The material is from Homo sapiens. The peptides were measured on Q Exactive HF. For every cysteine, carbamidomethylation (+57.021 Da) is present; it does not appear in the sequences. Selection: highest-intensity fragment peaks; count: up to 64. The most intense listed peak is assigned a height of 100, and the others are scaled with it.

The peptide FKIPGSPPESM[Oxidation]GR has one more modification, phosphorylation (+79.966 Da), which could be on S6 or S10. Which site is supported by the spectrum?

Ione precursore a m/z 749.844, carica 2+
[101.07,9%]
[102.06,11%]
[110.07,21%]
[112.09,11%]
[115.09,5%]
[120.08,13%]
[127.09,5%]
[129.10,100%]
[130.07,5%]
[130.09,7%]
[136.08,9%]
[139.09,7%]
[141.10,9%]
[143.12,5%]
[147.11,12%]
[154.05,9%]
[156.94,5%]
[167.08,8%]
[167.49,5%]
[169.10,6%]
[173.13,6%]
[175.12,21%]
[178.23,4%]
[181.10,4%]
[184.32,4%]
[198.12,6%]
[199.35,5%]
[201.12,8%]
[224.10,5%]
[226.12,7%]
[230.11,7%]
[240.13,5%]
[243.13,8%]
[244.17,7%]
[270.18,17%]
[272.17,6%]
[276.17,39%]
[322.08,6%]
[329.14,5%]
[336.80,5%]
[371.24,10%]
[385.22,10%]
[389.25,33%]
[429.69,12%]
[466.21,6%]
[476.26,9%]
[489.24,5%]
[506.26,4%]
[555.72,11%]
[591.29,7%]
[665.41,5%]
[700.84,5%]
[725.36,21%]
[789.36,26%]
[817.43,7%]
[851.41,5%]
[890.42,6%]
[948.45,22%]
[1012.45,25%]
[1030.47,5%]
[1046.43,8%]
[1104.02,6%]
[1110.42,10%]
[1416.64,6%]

The modified residue is S6: FKIPGS[Phospho]PPESM[Oxidation]GR. A fit to y4 at 466.21 and y7 at 789.36 is obtained with S6 and not with S10.

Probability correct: 0.99
Labelled peaks: 175.12 -> y1; 466.21 -> y4; 789.36 -> y7; 1110.42 -> y10; 555.72 -> y10(2+); 276.17 -> b2; 389.25 -> b3; 725.36 -> y7-CH4SO; 429.69 -> y8-H3PO4(2+); 1012.45 -> y10-H3PO4; 1046.43 -> y10-CH4SO; 371.24 -> b3-H2O; 322.08 -> int. PGS[Phospho]; 102.06 -> immonium E; 112.09 -> immonium R-NH3; 120.08 -> immonium F